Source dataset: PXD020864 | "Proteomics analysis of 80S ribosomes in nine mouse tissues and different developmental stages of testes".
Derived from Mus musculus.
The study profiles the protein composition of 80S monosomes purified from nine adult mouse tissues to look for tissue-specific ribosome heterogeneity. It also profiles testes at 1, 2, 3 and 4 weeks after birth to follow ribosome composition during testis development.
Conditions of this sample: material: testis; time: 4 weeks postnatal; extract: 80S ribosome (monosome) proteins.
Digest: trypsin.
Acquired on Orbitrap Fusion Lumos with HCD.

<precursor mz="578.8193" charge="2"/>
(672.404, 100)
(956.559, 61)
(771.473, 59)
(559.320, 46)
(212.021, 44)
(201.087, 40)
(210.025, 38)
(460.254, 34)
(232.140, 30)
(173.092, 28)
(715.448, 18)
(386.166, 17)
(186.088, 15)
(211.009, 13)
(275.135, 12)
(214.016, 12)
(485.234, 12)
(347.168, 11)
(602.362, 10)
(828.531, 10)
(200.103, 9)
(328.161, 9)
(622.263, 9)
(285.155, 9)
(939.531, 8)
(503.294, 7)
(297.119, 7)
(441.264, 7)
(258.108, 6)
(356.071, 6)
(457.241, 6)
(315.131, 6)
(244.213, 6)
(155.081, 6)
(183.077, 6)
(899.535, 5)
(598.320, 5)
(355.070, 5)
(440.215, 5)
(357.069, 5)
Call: AEGQVLVLDGR (very high)
Chemical formula: C49H85N15O17; Monoisotopic mass: 1155.6248 Da; Bond coverage: 8 of 10; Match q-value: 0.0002; Protein's organism: Mus musculus; Measured neutral mass: 1155.624 Da
Fragment assignments:
- 672.404: y6
- 956.559: y9
- 771.473: y7
- 559.320: y5
- 201.087: b2
- 460.254: y4
- 232.140: y2
- 173.092: a2
- 386.166: b4
- 186.088: internal GQ
- 485.234: b5
- 347.168: y3
- 285.155: internal GQV
- 939.531: y9-NH3
- 297.119: internal EGQ-H2O
- 441.264: y8-H2O^2+
- 258.108: b3
- 457.241: a5
- 315.131: internal EGQ
- 183.077: b2-H2O
- 899.535: y8
- 598.320: b6